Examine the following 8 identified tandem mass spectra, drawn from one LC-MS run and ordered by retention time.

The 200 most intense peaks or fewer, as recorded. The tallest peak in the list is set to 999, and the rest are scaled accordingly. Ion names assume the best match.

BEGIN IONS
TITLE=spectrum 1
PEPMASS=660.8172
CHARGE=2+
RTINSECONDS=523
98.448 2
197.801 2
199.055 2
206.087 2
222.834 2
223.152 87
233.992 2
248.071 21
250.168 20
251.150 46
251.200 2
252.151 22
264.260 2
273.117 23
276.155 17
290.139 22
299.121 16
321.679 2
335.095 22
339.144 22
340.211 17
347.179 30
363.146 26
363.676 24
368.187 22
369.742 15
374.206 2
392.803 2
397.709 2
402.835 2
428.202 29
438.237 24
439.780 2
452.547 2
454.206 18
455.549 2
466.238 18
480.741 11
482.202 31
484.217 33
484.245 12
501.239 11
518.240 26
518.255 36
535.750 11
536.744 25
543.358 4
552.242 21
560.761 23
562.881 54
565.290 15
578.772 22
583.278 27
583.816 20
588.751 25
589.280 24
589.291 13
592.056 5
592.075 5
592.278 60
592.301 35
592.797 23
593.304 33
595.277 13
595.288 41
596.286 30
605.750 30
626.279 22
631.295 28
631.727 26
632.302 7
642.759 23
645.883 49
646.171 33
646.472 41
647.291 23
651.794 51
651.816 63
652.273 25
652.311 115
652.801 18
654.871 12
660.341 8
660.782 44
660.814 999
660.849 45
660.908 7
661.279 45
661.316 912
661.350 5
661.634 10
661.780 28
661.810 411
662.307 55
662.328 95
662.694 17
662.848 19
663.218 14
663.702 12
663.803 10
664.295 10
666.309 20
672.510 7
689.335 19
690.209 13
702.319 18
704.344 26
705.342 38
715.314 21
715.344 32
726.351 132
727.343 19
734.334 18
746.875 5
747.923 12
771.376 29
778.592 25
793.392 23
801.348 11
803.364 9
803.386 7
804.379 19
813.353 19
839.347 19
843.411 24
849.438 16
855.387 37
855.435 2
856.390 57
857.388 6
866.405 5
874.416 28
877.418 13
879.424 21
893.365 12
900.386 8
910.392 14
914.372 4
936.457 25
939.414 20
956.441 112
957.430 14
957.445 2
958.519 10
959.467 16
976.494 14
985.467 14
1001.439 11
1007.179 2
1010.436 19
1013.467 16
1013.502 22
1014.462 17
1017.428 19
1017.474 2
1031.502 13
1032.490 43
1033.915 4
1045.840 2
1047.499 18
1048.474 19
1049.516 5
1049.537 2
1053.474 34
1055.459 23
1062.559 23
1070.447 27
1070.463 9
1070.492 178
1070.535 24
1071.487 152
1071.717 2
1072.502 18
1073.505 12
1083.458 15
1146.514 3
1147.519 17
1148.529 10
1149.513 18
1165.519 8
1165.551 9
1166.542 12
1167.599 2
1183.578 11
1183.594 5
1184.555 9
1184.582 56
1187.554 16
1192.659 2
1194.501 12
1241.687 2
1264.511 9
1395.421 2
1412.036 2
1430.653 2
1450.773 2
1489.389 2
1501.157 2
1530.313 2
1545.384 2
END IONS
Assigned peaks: a2 at 223.152 | b2 at 251.150 | y2-NH3 at 273.117 | b3-H2O at 347.179 | y6²⁺ at 363.676 | y7²⁺ at 428.202 | b4 at 466.238 | y4 at 518.255 | y9²⁺ at 535.750 | y10-H2O²⁺ at 583.278 | y5 at 589.291 | y10²⁺ at 592.278 | b5 at 595.288 | precursor-H2O²⁺ at 651.816 | precursor-NH3²⁺ at 652.311 | precursor²⁺ at 660.814 | b6-NH3 at 715.314 | y6 at 726.351 | b7 at 803.386 | y7 at 855.387 | y8-NH3 at 939.414 | y8 at 956.441 | y8+i at 957.445 | b9-H2O at 1013.467 | b9-NH3 at 1014.462 | b9 at 1031.502 | y9-NH3 at 1053.474 | y9 at 1070.492 | y9+i at 1071.487 | b10 at 1146.514 | y10-H2O at 1165.551 | y10-NH3 at 1166.542 | y10 at 1183.578
Possible identities:
1. HLNTEHALDDR, 99%

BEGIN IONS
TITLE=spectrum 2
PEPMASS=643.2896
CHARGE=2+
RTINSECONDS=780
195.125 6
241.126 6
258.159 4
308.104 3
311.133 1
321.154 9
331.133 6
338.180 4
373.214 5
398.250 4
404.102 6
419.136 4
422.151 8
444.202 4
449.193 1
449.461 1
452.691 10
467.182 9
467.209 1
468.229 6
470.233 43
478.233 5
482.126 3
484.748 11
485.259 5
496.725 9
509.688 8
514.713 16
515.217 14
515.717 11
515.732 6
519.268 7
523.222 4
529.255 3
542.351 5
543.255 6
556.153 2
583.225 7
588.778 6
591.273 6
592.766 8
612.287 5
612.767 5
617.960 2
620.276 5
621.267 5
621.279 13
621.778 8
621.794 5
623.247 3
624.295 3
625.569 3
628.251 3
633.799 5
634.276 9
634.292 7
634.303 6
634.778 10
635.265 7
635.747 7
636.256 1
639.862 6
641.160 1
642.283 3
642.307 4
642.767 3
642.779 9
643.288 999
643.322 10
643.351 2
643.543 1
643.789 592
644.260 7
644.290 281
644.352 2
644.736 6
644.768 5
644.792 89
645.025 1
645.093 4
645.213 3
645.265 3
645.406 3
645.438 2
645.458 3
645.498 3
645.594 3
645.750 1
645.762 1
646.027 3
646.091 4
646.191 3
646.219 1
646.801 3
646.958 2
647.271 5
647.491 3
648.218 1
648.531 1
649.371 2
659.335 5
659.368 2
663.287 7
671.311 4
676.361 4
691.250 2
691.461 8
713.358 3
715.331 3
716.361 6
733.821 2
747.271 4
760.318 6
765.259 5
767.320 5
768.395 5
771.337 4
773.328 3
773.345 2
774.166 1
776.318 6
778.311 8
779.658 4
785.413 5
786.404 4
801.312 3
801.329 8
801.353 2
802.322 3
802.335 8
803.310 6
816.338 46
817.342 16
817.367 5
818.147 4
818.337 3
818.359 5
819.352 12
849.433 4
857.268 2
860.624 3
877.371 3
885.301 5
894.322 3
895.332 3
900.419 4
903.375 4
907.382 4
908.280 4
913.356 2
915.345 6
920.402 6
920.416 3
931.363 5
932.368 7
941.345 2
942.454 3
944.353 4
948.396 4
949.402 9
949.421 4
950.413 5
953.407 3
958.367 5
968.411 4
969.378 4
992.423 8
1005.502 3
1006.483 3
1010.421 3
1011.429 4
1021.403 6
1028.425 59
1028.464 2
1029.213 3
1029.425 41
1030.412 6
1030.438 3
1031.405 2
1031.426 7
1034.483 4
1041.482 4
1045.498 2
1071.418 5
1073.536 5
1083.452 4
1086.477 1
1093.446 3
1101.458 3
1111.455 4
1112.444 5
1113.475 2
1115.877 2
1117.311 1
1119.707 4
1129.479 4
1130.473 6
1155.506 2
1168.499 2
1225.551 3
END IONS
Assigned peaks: b2-NH3 at 241.126 | b2 at 258.159 | b6²⁺ at 321.154 | y2 at 338.180 | internal-NC(+57.02)F at 422.151 | y3-NH3 at 468.229 | b4 at 470.233 | y8²⁺ at 514.713 | y8²⁺+i at 515.217 | y8²⁺+2i at 515.717 | y9²⁺ at 592.766 | y4-NH3 at 628.251 | precursor-H2O²⁺ at 634.292 | precursor-NH3²⁺ at 634.778 | precursor²⁺ at 643.288 | internal-PDGNC(+57.02)F at 691.250 | b7 at 801.329 | b7+i at 802.335 | y6 at 816.338 | y6+i at 817.342 | y7-H2O at 913.356 | a8 at 920.402 | y7 at 931.363 | b8 at 948.396 | y8-H2O at 1010.421 | y8 at 1028.425 | y8+i at 1029.425 | y8+2i at 1030.438 | b9-H2O at 1093.446 | b9 at 1111.455
Possible identities:
1. TRPDGNC(+57.02)FYR, 99%

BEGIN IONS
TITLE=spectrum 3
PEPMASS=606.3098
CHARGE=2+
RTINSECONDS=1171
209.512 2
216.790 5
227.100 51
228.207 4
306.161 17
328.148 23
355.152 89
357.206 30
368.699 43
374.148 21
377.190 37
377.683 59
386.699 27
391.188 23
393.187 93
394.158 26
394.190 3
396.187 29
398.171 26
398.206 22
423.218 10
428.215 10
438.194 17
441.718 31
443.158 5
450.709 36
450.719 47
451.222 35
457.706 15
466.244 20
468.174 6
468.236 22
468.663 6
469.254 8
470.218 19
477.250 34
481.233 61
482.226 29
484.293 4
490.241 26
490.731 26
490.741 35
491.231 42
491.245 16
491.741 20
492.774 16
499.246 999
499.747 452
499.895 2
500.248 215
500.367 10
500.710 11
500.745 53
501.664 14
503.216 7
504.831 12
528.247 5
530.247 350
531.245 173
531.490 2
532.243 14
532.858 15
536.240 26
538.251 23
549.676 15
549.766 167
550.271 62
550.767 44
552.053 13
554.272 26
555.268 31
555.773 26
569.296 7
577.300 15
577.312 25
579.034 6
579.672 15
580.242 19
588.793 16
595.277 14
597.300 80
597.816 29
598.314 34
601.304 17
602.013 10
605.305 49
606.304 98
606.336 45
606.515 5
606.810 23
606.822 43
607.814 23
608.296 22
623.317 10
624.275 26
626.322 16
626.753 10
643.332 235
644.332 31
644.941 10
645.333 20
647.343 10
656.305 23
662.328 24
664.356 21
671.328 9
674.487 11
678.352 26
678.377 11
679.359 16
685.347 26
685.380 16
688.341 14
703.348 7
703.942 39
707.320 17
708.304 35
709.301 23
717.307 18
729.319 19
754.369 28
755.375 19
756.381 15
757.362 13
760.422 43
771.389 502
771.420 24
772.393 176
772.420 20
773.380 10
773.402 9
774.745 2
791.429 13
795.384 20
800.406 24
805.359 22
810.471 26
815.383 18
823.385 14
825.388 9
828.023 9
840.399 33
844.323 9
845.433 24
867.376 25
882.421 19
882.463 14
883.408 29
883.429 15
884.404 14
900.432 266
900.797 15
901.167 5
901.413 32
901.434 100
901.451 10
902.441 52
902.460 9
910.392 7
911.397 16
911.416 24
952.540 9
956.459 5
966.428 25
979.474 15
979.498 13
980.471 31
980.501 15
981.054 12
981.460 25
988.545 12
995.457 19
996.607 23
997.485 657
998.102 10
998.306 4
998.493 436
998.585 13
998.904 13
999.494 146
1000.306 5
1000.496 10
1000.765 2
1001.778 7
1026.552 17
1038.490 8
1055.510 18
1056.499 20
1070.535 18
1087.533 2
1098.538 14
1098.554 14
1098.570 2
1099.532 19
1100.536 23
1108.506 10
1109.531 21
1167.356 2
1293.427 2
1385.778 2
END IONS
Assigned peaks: internal-PE at 227.100 | y2 at 306.161 | internal-TPE at 328.148 | y6-H2O²⁺ at 377.190 | y6-NH3²⁺ at 377.683 | y3 at 393.187 | y3+i at 394.190 | b4-H2O at 423.218 | y7-H2O²⁺ at 441.718 | y7²⁺ at 450.719 | y7²⁺+i at 451.222 | y8-H2O²⁺ at 490.241 | y8-NH3²⁺ at 490.731 | y8²⁺ at 499.246 | y8²⁺+i at 499.747 | y8²⁺+2i at 500.248 | y8²⁺+3i at 500.745 | y4 at 530.247 | y9²⁺ at 549.766 | y9²⁺+i at 550.271 | y9²⁺+2i at 550.767 | b5 at 569.296 | precursor-H2O²⁺ at 597.300 | internal-PEQLH at 605.305 | y5 at 643.332 | y5+i at 644.332 | y5+2i at 645.333 | y6-NH3 at 754.369 | y6-NH3+i at 755.375 | y6-NH3+2i at 756.381 | y6 at 771.389 | y6+i at 772.393 | y6+2i at 773.402 | y7-H2O at 882.421 | y7-NH3 at 883.408 | y7-H2O+i at 883.429 | y7-NH3+i at 884.404 | y7 at 900.432 | y8-H2O at 979.474 | y8 at 997.485 | y8+i at 998.493 | y8+2i at 999.494 | y8+3i at 1000.496 | y9 at 1098.538
Possible identities:
1. LTPEQLHSMR, 99%

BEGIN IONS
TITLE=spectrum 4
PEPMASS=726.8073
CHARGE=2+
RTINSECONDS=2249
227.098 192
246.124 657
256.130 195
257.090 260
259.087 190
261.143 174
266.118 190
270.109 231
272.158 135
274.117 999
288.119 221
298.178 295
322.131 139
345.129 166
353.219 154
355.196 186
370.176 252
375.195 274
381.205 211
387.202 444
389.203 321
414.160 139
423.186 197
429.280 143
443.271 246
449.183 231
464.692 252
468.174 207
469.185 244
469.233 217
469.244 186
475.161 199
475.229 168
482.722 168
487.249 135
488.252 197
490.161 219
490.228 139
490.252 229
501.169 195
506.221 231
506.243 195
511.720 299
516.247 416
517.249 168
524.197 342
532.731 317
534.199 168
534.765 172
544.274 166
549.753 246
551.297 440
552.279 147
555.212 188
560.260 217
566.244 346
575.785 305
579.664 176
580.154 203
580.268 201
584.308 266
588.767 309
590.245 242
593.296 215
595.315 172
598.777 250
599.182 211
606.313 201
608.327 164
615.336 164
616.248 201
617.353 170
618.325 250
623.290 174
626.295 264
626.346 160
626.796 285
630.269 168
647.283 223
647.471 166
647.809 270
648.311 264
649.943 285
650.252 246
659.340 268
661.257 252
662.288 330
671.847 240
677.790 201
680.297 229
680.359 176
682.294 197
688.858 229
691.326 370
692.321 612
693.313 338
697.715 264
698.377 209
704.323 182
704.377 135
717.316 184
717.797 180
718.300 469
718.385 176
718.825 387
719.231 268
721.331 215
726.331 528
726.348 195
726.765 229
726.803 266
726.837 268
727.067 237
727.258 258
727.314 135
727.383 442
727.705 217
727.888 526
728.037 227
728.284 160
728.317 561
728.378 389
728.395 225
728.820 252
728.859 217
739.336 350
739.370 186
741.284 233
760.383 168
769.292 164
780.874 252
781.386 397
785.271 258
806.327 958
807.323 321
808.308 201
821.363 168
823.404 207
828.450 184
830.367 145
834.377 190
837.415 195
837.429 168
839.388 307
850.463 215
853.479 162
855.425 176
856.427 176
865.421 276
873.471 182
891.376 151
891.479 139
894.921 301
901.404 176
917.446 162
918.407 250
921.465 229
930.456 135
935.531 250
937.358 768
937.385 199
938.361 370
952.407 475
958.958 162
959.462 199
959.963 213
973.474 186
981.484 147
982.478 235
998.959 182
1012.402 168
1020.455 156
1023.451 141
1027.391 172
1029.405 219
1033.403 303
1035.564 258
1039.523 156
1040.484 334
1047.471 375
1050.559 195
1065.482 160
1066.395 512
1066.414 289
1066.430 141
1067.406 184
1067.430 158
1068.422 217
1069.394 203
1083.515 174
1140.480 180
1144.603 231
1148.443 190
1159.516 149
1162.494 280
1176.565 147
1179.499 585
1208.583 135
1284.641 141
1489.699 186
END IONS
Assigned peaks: a2 at 246.124 | b2 at 274.117 | b3 at 387.202 | y8²⁺ at 469.185 | y4 at 475.229 | a4 at 488.252 | b4 at 516.247 | b4+i at 517.249 | y5 at 590.245 | b5 at 647.283 | precursor-H2O²⁺ at 717.797 | precursor-NH3²⁺ at 718.300 | precursor²⁺ at 726.803 | y7 at 806.327 | y7+i at 807.323 | y8 at 937.358 | y8+i at 938.361 | y9 at 1066.414 | y10 at 1179.499
Possible identities:
1. C(+57.02)LLEMTDDDANR, 90%

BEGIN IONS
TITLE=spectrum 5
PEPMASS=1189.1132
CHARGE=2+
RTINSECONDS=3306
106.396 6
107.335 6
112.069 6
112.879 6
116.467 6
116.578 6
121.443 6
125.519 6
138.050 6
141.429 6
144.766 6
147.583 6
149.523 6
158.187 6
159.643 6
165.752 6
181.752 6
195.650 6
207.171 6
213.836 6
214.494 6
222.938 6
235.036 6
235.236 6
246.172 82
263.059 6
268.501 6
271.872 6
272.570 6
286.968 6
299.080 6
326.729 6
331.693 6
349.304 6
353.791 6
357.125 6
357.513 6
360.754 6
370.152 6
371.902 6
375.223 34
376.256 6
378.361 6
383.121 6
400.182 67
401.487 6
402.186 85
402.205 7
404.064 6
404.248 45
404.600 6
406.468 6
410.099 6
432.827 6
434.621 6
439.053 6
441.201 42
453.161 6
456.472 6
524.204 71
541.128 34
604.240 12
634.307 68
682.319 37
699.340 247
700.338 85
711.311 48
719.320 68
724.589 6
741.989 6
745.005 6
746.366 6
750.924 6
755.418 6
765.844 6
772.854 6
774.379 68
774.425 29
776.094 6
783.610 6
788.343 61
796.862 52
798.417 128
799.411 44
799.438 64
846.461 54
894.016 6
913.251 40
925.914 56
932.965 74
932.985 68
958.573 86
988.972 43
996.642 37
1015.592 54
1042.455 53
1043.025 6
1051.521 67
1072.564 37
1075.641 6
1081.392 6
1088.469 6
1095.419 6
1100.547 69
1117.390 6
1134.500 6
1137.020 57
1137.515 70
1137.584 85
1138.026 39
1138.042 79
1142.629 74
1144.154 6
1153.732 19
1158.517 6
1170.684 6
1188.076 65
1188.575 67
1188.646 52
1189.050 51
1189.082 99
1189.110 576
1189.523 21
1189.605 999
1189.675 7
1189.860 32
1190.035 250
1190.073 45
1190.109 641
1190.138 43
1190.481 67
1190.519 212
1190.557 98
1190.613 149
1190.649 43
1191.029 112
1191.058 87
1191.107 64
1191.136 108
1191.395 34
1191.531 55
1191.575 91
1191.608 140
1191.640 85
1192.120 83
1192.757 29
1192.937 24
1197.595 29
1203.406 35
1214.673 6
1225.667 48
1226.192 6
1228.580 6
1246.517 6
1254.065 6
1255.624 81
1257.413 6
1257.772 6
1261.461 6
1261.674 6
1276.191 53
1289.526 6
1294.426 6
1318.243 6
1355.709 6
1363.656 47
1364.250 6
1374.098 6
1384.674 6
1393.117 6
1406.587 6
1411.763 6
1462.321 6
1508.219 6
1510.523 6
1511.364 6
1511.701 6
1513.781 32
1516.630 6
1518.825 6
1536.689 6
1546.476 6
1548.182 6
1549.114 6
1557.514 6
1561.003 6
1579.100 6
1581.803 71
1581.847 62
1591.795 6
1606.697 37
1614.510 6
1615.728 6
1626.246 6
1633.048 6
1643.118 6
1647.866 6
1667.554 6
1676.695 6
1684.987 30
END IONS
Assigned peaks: y3 at 375.223 | b4 at 400.182 | b6-NH3 at 682.319 | b6 at 699.340 | b6+i at 700.338 | y7 at 774.425 | b7 at 798.417 | y18²⁺ at 932.985 | y9 at 958.573 | y10 at 1015.592 | b21-NH3²⁺ at 1043.025 | b21²⁺ at 1051.521 | precursor²⁺ at 1189.110 | precursor²⁺+i at 1189.605
Possible identities:
1. GDQVLWVPGSDHAGIATQAVVEK, 90%

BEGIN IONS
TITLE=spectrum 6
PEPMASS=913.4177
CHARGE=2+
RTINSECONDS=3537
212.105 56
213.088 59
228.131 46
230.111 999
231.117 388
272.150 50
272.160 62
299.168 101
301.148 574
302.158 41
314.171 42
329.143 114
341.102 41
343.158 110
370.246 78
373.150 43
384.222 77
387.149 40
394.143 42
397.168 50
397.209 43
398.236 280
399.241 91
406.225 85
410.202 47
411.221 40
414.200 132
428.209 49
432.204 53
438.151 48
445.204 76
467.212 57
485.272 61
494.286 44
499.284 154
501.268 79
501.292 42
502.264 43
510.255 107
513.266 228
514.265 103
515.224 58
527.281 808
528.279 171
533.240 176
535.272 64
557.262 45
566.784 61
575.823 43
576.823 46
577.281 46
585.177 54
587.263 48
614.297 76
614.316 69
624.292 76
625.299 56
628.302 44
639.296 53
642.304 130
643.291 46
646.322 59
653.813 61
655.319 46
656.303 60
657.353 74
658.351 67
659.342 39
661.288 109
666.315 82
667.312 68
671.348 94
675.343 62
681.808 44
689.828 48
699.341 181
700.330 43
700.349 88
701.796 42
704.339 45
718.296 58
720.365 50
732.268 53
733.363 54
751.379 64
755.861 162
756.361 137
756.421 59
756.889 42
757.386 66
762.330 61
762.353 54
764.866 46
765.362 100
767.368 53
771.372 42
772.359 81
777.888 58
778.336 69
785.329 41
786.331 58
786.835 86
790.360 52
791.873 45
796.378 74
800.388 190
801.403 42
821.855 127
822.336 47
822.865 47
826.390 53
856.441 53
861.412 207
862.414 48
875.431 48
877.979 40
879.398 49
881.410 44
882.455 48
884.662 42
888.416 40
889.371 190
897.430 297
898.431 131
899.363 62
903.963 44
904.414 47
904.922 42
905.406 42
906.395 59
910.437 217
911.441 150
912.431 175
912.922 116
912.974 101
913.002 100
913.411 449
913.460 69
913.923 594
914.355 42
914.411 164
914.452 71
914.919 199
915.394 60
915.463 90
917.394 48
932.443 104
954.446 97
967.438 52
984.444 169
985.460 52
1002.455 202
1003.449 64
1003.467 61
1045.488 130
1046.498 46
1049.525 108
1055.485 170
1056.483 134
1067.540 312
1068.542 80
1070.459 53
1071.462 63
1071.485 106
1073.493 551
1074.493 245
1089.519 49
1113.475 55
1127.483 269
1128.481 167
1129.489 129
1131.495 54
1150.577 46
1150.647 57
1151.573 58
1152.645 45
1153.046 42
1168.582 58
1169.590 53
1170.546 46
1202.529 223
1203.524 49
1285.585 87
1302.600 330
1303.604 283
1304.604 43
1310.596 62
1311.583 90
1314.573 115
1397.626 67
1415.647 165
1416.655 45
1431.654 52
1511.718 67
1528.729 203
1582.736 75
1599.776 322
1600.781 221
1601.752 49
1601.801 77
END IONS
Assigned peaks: b4 at 384.222 | y4 at 406.225 | a5 at 485.272 | b5 at 513.266 | b5+i at 514.265 | y5 at 535.272 | y6 at 666.315 | y6+i at 667.312 | a6 at 671.348 | b6 at 699.341 | b6+i at 700.349 | b8-NH3 at 899.363 | precursor-H2O²⁺ at 904.414 | precursor-H2O²⁺+i at 904.922 | y8 at 910.437 | y8+i at 911.441 | precursor²⁺ at 913.411 | y9 at 1070.459 | y9+i at 1071.462 | y10 at 1127.483 | y10+i at 1128.481 | y10+2i at 1129.489
Possible identities:
1. ALAQEWGC(+57.02)PFMETSAK, 90%

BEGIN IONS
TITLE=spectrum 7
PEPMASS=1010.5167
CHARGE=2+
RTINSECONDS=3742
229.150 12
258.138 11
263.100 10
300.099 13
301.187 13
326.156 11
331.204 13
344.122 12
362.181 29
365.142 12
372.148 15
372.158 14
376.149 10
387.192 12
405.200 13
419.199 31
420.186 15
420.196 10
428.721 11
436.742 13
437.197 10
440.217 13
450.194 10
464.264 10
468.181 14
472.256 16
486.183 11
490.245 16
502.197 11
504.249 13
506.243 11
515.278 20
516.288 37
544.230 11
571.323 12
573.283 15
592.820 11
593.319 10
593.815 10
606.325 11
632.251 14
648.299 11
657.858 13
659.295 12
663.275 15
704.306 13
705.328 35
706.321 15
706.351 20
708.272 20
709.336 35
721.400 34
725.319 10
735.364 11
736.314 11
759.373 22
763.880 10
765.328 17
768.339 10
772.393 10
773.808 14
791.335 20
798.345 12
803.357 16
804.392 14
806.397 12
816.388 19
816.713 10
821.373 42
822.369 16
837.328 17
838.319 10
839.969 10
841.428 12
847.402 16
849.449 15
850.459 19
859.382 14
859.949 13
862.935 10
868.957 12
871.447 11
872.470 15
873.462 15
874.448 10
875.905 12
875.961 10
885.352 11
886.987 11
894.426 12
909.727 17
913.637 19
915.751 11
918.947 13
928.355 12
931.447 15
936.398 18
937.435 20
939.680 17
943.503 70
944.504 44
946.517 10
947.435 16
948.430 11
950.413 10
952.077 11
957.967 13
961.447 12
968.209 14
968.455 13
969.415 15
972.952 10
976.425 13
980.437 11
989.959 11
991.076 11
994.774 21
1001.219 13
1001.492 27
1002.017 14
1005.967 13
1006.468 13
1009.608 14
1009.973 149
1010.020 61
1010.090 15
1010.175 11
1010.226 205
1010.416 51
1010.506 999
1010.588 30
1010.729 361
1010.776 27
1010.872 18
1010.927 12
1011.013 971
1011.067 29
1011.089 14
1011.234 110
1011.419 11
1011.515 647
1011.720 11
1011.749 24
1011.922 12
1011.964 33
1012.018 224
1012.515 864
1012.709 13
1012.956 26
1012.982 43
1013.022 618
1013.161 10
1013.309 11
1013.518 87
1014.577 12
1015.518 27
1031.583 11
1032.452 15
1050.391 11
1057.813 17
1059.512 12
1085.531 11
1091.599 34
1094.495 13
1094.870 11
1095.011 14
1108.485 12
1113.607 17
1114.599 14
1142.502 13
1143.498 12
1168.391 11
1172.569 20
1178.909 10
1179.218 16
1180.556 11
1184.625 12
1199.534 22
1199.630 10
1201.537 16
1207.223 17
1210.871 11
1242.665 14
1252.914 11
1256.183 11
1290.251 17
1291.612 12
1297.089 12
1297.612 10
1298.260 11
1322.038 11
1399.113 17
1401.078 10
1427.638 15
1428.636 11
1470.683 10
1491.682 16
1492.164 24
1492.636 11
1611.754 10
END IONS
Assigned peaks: b3 at 362.181 | b4 at 419.199 | b5 at 490.245 | b6-H2O at 573.283 | b7 at 648.299 | b8 at 705.328 | y6 at 721.400 | y8 at 849.449 | precursor-H2O²⁺ at 1001.492 | precursor-NH3²⁺ at 1002.017
Possible identities:
1. (-17.03)-QHLGATGGPGAQLGASFLQAR, 90%

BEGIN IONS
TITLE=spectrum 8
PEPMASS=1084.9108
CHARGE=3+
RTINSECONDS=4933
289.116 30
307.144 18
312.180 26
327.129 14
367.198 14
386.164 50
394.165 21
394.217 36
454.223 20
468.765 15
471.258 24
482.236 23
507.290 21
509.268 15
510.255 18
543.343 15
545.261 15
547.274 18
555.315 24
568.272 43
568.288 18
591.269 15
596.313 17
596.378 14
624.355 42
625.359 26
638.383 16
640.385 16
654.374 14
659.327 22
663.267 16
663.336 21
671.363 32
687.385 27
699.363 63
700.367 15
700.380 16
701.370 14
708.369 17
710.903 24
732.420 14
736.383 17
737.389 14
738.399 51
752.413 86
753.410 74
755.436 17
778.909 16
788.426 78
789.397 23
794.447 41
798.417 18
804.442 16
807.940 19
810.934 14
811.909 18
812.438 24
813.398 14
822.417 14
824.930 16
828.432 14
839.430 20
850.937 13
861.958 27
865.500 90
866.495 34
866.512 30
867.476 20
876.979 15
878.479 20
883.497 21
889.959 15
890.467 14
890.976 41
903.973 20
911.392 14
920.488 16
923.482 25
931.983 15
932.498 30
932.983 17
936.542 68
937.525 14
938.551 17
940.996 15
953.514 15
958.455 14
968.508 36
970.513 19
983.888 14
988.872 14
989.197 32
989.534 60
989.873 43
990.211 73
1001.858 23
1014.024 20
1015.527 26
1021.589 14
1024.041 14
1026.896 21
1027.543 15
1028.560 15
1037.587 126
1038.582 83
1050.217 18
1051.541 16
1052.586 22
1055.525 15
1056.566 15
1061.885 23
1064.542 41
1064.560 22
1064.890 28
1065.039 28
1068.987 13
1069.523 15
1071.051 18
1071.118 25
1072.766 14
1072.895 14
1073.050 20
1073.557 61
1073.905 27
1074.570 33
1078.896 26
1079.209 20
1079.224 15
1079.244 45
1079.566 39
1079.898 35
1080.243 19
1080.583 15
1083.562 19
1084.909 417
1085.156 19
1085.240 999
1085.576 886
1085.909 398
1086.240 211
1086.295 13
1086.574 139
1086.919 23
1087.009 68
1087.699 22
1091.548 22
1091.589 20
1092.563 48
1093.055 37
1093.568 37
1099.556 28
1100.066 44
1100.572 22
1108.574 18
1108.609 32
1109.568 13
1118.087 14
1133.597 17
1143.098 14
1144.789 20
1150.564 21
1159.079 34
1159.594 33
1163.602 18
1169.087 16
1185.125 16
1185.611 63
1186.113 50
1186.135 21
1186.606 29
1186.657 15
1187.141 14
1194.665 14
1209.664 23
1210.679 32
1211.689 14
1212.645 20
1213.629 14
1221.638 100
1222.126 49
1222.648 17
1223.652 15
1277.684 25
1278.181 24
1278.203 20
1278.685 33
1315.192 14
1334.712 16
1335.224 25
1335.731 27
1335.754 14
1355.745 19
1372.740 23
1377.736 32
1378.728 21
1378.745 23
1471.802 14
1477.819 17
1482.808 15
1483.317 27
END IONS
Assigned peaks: b3 at 289.116 | y2 at 312.180 | b4 at 386.164 | y3-NH3 at 394.217 | y8²⁺ at 468.765 | b6-H2O at 568.272 | y5 at 624.355 | y5+i at 625.359 | b7 at 699.363 | b7+i at 700.367 | y6 at 752.413 | y6+i at 753.410 | b15²⁺ at 788.426 | b8-H2O at 794.447 | b16-H2O²⁺ at 807.940 | y14²⁺ at 810.934 | b8 at 812.438 | y15²⁺ at 839.430 | y7 at 865.500 | b9 at 883.497 | b18-H2O²⁺ at 931.983 | b18-NH3²⁺ at 932.498 | y8 at 936.542 | b18²⁺ at 940.996 | b10 at 970.513 | y27³⁺ at 988.872 | b19-NH3²⁺ at 1014.024 | y18-NH3²⁺ at 1015.527 | y18²⁺ at 1024.041 | y9 at 1037.587 | y9+i at 1038.582 | b20-NH3²⁺ at 1064.542 | b20-NH3²⁺+i at 1065.039 | b20²⁺ at 1073.050 | precursor-H2O³⁺ at 1078.896 | precursor-H2O³⁺+i at 1079.224 | precursor-NH3³⁺ at 1079.244 | precursor-H2O³⁺+2i at 1079.566 | precursor-H2O³⁺+3i at 1079.898 | precursor³⁺ at 1084.909 | precursor³⁺+i at 1085.240 | precursor³⁺+2i at 1085.576 | precursor³⁺+3i at 1085.909 | y10-NH3 at 1091.589 | y19²⁺ at 1092.563 | b21-H2O²⁺ at 1099.556 | b21-NH3²⁺ at 1100.066 | b21-NH3²⁺+i at 1100.572 | b21²⁺ at 1108.574 | y10 at 1108.609 | y20-NH3²⁺ at 1133.597 | b22-NH3²⁺ at 1150.564 | b22²⁺ at 1159.079 | y21²⁺ at 1185.611 | y21²⁺+i at 1186.113 | y21²⁺+2i at 1186.606 | y11 at 1209.664 | y22-NH3²⁺ at 1212.645 | y23²⁺ at 1277.684 | y23²⁺+i at 1278.181 | y23²⁺+2i at 1278.685 | b25²⁺ at 1315.192 | b13 at 1334.712 | y12 at 1372.740 | y25²⁺ at 1377.736 | y27²⁺ at 1482.808 | y27²⁺+i at 1483.317
Possible identities:
1. SSNPLSLLASVHQLQGFTYTATAIQNVVHR, 99%

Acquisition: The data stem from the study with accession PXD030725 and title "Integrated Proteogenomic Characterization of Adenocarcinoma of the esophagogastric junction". Sample source (organism): Homo sapiens. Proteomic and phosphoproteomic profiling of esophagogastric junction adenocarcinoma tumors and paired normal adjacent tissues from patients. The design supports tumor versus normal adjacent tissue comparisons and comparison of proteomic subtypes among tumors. Recorded for this sample: material: esophagogastric junction tissue. Proteolysis was carried out with trypsin. Instrument: autoflex.